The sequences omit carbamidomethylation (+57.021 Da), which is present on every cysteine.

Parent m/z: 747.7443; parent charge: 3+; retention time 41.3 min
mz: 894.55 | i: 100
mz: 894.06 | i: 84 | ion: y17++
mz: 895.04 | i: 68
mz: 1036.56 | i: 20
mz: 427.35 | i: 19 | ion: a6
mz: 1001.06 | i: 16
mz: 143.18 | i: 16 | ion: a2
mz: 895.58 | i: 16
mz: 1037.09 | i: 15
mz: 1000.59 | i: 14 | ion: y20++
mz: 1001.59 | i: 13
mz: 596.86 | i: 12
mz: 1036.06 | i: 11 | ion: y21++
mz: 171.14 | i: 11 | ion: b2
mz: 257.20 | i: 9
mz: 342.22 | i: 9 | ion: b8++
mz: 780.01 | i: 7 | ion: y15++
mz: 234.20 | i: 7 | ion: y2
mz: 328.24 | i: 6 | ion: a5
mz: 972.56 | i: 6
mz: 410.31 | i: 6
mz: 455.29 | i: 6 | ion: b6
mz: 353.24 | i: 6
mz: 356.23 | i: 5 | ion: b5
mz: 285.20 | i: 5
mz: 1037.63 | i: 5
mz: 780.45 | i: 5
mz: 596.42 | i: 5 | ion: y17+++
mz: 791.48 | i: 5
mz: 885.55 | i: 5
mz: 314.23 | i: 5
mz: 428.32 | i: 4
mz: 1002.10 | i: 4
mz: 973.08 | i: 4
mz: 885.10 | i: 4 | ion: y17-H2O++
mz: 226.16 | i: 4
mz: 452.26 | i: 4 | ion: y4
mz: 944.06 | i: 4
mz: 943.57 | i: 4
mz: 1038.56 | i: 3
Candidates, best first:
1. GIAGGVPMGATLVRPDILASMSK | 0.90
Molecular formula: C97H169N27O29S2
Calculated monoisotopic mass: 2240.2021 Da
Error: +4.0 ppm
Bonds covered: 7 of 22
Organism: Nitrosopumilus maritimus

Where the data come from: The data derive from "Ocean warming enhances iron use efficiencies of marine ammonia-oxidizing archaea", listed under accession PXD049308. Species sampled: Nitrosopumilus maritimus SCM1. The study asks how growth temperature and iron availability interact to shape iron requirements and iron use efficiency in the marine ammonia-oxidizing archaeon Nitrosopumilus maritimus SCM1. Cultures were grown at 23, 27 and 32 °C under low-iron (250 nM) and high-iron (1.25 µM) conditions, and whole-cell proteomes were compared. Experimental condition: strain: SCM1; material: whole cells; medium: trace metal clean medium with 1 mM ammonia. Digestion enzyme: trypsin. What were the spectra measured on? Orbitrap Fusion. MS2 resolution: low (0.5 m/z tolerance).